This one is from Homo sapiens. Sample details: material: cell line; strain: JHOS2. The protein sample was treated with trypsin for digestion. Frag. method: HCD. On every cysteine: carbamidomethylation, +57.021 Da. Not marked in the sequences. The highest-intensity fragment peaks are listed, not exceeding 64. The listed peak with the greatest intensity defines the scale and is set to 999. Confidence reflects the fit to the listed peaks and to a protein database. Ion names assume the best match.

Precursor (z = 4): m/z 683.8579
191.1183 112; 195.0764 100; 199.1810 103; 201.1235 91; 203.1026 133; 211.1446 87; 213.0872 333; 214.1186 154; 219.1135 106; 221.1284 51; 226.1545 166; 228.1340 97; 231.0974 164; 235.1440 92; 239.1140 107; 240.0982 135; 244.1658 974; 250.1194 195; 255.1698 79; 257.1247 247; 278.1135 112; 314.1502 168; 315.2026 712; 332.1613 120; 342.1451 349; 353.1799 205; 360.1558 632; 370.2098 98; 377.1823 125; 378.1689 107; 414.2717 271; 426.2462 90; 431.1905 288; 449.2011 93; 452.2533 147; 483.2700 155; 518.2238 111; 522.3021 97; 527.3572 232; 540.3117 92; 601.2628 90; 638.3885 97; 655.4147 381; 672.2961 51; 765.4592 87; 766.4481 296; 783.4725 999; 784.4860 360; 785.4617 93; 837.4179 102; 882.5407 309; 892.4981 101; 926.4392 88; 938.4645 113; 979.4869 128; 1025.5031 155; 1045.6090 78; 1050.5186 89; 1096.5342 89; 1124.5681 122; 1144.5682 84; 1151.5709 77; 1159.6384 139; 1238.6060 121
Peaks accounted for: 244.17 is y2 +PK | 315.20 is y3 +A | 414.27 is y4 +V | 527.36 is y5 +I | 655.41 is y6 +Q | 783.47 is y7 +Q | 882.54 is y8 +V | 1045.61 is y9 +Y | 1159.64 is y10 +N | 231.10 is b2 +ET | 378.17 is b3 +F | 449.20 is b4 +A | 226.15 is y2-H2O | 638.39 is y6-NH3 | 766.45 is y7-NH3 | 213.09 is b2-H2O | 360.16 is b3-H2O | 431.19 is b4-H2O | 518.22 is b5-H2O | 203.10 is a2 | 191.12 is internal FA-CO | 214.12 is internal NV | 219.11 is internal FA | 228.13 is internal VQ | 250.12 is internal NY-CO | 257.12 is internal QQ | 278.11 is internal NY | 370.21 is internal QQI | 377.18 is internal VNY
Suggested sequence: ETFASTASQLHSNVVNYVQQIVAPK isolated at M+1
Posterior probability: 0.90
Monoisotopic mass: 2730.3977 Da
Intensity explained: 65%
Bonds covered: 12 of 24
Protein match: Aminopeptidase B (RNPEP, Q9H4A4)
Neutral mass: 2731.402 Da (M+1 peak)
Residues whose order the peaks leave open: E1-T2, S5-V15, P24-K25